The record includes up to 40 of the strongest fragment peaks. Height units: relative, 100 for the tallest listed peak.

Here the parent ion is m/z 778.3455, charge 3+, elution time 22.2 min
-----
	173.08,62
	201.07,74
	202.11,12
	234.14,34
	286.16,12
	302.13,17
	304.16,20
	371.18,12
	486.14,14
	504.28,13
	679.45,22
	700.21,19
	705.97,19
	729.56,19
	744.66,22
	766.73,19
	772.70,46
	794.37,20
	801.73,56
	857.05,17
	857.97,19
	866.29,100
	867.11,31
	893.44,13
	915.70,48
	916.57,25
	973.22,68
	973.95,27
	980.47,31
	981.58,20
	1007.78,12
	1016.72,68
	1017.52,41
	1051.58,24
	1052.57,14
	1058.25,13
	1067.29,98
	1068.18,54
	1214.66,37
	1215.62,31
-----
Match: AETSDVENSSVYASVDSKDDSK [99%]
Formula: C94H149N25O44 | Precursor mass error: -1.9 ppm | Explained intensity: 74% | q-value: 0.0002 | From protein: cellulase (Ccel_0429, B8I5Z5) | Residues: 451-472 | Protein's organism: Ruminiclostridium cellulolyticum | Precursor neutral mass: 2332.015 Da | Residues the ladder does not order: A1-E2, S9-V11, S17-D20, S21-K22
Marked peaks:
| m/z | ion |
|---|---|
| 173.08 | a2 |
| 201.07 | b2 |
| 234.14 | y2 |
| 302.13 | b3 |
| 371.18 | b4-H2O |
| 486.14 | b5-H2O |
| 504.28 | b5 |
| 679.45 | y6 |
| 744.66 | y14++ |
| 772.70 | parent-H2O+++ |
| 794.37 | y7 |
| 801.73 | y15++ |
| 857.05 | y16-H2O++ |
| 866.29 | y16++ |
| 893.44 | y8 |
| 915.70 | y17++ |
| 973.22 | y18++ |
| 980.47 | y9 |
| 981.58 | y9 isotope |
| 1016.72 | y19++ |
| 1051.58 | y10 |
| 1052.57 | y10 isotope |
| 1067.29 | y20++ |
| 1214.66 | y11 |
| 1215.62 | y11 isotope |

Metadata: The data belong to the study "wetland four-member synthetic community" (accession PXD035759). The sample: organism: Ruminiclostridium cellulolyticum + Desulfovibrio vulgaris + Methanospirillum hungatei + Methanosaeta concilii; strain: H10 + Hildenborough + JF-1 + GP6; material: cells (quad-culture cell pellet); medium: modified VM medium with 10 g/L cellulose. The proteins had been digested by trypsin. MS instrument: LTQ Orbitrap Elite | fragmentation: HCD. MS2 resolution: low (0.5 m/z tolerance).